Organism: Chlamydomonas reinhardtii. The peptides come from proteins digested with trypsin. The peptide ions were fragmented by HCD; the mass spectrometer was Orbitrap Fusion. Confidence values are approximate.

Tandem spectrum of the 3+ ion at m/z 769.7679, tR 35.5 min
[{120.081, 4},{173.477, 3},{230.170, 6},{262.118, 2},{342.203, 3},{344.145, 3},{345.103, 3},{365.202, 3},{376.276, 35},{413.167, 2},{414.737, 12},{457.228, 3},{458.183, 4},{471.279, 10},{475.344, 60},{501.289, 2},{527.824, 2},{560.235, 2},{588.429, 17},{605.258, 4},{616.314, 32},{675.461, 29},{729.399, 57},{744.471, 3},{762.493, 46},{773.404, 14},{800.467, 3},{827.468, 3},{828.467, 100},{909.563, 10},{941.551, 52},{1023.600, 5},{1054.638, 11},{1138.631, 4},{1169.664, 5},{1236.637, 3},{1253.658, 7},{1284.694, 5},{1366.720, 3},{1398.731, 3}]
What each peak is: 376.276 -> y1; 475.344 -> y2; 588.429 -> y3; 675.461 -> y4; 762.493 -> y5; 909.563 -> y6; 1023.600 -> y7; 1138.631 -> y8; 1253.658 -> y9; 501.289 -> b3; 616.314 -> b4; 729.399 -> b5; 828.467 -> b6; 941.551 -> b7; 1054.638 -> b8; 1169.664 -> b9; 1284.694 -> b10; 1398.731 -> b11; 1236.637 -> y9-NH3; 800.467 -> a6; 262.118 -> int(NF); 342.203 -> int(ILD); 344.145 -> int(LDD); 345.103 -> int(DDN); 457.228 -> int(ILDD); 120.081 -> imm F; 230.170 -> intact tag
Top hit: [TMT6plex]-EAADIVILDDNFSSIVK[TMT6plex] (prob. 0.99)
Formula: C98[13C]8H173N21[15N]2O33
Precursor mass error: +1.9 ppm
Share of listed intensity explained: 89%
Neutral mass: 2306.282 Da
Order taken from the database: E1-A3